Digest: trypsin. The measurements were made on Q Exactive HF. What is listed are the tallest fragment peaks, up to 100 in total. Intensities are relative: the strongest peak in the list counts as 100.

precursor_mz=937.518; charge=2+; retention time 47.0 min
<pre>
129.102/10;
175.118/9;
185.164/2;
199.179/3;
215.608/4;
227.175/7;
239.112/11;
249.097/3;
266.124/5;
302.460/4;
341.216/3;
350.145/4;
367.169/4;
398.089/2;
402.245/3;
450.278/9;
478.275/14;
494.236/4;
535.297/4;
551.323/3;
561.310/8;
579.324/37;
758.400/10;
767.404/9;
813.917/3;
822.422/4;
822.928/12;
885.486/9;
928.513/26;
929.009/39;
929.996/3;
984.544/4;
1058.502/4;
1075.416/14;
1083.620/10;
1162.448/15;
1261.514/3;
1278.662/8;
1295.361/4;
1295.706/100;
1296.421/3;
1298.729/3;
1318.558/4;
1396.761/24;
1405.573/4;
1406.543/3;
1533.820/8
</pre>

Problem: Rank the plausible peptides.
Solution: LVQHTPDVVNQQLLNR
ID confidence: near certain

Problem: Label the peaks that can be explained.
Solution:
mz,ion
175.118,y1
402.245,y3
885.486,y7
984.544,y8
1083.620,y9
1295.706,y11
1396.761,y12
1533.820,y13
767.404,y13++
341.216,b3
478.275,b4
579.324,b5
1278.662,y11-NH3
758.400,y13-H2O++
822.422,y14-H2O++
822.928,y14-NH3++
561.310,b5-H2O
185.164,a2
450.278,a4
551.323,a5
928.513,prec-H2O++
929.009,prec-NH3++
199.179,int. LL-CO
227.175,int. LL
239.112,int. HT
266.124,int. QH
367.169,int. QHT

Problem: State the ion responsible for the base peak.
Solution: Identity of m/z 1295.706: y11 - the last 11 residues (PDVVNQQLLNR), charge 1+.

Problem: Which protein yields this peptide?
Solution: Vitellogenin domain-containing protein (A0A7M7G6M5), residues 355 to 370.

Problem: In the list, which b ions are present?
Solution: b3, b4 and b5.

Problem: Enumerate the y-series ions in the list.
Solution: y1, y3, y7, y8, y9, y11, y12 and y13.